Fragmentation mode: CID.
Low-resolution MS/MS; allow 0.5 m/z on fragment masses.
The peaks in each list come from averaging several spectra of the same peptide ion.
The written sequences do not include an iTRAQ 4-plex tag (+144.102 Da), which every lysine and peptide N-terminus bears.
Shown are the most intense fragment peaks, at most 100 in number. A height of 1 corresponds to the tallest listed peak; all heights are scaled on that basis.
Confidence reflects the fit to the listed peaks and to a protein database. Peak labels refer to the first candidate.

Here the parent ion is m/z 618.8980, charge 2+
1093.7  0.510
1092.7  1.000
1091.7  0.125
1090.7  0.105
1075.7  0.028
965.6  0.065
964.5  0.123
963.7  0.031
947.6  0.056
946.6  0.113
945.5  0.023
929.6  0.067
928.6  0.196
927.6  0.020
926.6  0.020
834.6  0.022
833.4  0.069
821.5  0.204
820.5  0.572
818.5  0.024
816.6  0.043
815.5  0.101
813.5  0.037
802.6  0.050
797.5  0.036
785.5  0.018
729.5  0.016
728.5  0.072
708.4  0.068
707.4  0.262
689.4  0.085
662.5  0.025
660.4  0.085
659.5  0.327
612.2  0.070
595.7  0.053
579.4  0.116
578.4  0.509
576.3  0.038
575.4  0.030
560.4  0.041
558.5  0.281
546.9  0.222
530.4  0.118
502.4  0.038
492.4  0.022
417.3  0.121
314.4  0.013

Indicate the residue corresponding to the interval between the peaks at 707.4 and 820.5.
Subtraction gives 113.1, which matches the residue mass of leucine or isoleucine (L/I) (113.1).

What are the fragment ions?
[(578.4, "y4"), (707.4, "y5"), (820.5, "y6"), (417.3, "b1"), (530.4, "b2"), (659.5, "b3"), (833.4, "b5"), (946.6, "b6"), (560.4, "y4-H2O"), (689.4, "y5-H2O"), (802.6, "y6-H2O"), (728.5, "b4-H2O"), (815.5, "b5-H2O"), (928.6, "b6-H2O"), (502.4, "a2"), (579.4, "y4 M+1"), (660.4, "b3 M+1"), (708.4, "y5 M+1"), (821.5, "y6 M+1"), (834.6, "b5 M+1"), (947.6, "b6 M+1")]

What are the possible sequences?
KLESSLK (99%)

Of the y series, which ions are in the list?
y4, y5 and y6.

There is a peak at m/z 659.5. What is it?
The ion b3 accounts for m/z 659.5: the first 3 residues (KLE), charge 1+.

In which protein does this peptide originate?
Photosystem I reaction center subunit III, chloroplastic (PSAF, Q9SHE8), residues 91 to 97.

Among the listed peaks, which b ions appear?
b1, b2, b3, b5 and b6.